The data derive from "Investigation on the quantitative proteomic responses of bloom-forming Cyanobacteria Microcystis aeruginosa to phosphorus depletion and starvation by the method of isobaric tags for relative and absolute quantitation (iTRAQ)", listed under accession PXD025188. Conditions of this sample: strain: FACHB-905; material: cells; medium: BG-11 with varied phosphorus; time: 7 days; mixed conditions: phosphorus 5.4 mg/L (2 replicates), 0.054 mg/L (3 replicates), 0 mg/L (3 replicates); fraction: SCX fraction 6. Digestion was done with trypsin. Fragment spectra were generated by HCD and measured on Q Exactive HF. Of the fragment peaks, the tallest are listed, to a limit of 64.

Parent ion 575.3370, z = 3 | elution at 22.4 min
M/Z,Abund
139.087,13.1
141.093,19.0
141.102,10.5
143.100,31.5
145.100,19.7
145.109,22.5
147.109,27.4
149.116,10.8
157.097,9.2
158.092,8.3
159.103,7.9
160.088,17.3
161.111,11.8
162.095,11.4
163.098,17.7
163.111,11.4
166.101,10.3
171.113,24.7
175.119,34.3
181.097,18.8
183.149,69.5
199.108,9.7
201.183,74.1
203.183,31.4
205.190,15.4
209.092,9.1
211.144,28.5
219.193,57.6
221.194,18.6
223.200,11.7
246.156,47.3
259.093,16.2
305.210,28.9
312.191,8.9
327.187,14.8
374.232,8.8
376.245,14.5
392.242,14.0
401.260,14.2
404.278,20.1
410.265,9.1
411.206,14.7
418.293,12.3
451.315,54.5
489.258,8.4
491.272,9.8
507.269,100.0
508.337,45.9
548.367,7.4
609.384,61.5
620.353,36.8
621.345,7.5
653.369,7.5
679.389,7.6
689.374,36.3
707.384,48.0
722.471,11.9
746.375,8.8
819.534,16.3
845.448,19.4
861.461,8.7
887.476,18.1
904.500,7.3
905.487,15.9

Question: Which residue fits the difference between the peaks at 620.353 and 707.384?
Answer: Between the peaks lies a gap of 87.031, matching serine (S), for which the residue mass is 87.032.

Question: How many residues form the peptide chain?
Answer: Residues: 11.

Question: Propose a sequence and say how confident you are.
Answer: (+304.21)-SDISPTPLTGK(+304.21) [0.99]

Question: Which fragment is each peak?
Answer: 246.16 (y2-NH3++), 305.21 (intact tag), 312.19 (internal TPL), 392.24 (b1), 401.26 (y5-H2O++), 410.27 (y5++), 451.32 (y1), 489.26 (b2-H2O), 507.27 (b2), 508.34 (y2), 609.38 (y3), 620.35 (b3), 679.39 (a4), 689.37 (b4-H2O), 707.38 (b4), 722.47 (y4), 887.48 (b6-H2O), 905.49 (b6)

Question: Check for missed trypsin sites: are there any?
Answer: No missed cleavages.

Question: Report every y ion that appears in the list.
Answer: y1, y2, y3, y4 and y5.